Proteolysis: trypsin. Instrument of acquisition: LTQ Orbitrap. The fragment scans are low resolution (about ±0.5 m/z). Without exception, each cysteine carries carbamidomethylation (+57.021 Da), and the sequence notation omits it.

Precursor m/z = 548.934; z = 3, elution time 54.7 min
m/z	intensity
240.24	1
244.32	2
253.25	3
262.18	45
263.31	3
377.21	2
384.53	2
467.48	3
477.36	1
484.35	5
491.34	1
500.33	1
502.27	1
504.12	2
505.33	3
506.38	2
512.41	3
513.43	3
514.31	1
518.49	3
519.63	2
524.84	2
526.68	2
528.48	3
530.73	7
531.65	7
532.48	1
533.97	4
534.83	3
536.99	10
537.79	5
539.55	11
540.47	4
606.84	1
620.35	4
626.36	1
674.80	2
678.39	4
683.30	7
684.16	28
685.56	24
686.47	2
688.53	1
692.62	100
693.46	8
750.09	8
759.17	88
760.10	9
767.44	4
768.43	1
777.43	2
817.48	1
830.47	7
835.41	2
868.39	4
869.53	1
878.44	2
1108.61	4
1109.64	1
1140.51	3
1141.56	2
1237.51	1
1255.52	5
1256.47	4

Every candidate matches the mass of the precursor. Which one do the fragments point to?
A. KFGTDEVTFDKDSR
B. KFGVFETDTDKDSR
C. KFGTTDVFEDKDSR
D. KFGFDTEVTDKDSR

Candidate A. Matching the b and y ions to the spectrum gives 17 for A, 12 for B, 11 for C and 11 for D.

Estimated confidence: almost certain, 99%
Peak labels: 253.25 [y(4)++]; 262.18 [y(2)+]; 377.21 [y(3)+]; 484.35 [y(8)++]; 505.33 [y(4)+]; 513.43 [b(9)++]; 620.35 [y(5)+]; 678.39 [b(6)+]; 685.56 [y(12)++]; 692.62 [b(12)++]; 750.09 [y(13)-H2O++]; 759.17 [y(13)++]; 767.44 [y(6)+]; 768.43 [y(6)+ iso1]; 777.43 [b(7)+]; 868.39 [y(7)+]; 869.53 [y(7)+ iso1]; 878.44 [b(8)+]; 1140.51 [b(10)+]; 1141.56 [b(10)+ iso1]